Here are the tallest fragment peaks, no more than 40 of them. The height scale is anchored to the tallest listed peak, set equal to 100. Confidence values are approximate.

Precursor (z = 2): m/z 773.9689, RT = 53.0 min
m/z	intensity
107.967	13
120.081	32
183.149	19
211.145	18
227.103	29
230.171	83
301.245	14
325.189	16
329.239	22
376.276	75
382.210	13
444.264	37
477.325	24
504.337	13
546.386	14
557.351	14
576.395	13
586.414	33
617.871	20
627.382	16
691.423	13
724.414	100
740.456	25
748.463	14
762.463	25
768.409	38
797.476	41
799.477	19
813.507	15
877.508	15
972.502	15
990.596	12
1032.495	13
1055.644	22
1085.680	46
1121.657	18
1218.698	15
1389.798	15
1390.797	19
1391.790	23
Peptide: [TMT6plex]-VDILEMLQK[TMT6plex] [99%]
Chemical formula: C64[13C]8H125N13[15N]2O19S
Calculated mass: 1545.9206 Da
Bond coverage: 7 of 8
Protein: Eukaryotic translation initiation factor 4E nuclear import factor 1 (Eif4enif1, A0A8I6A9M0)
Measured neutral mass: 1545.923 Da
Order not fixed by the main ion series: M6-L7
Fragment annotation: 230.17: intact tag; 301.25: a1; 329.24: b1; 376.28: y1; 444.26: b2; 504.34: y2; 557.35: b3; 748.46: y4; 799.48: b5; 877.51: y5; 990.60: y6; 1218.70: y8

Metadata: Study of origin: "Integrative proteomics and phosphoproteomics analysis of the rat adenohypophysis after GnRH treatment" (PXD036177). Derived from Rattus norvegicus. Sample details: material: adenohypophysis; multiplexed conditions: negative control and GnRH (gonadorelin) treated. The proteins were cleaved with trypsin. Tandem mass spectra were obtained on Q Exactive HF by means of HCD fragmentation.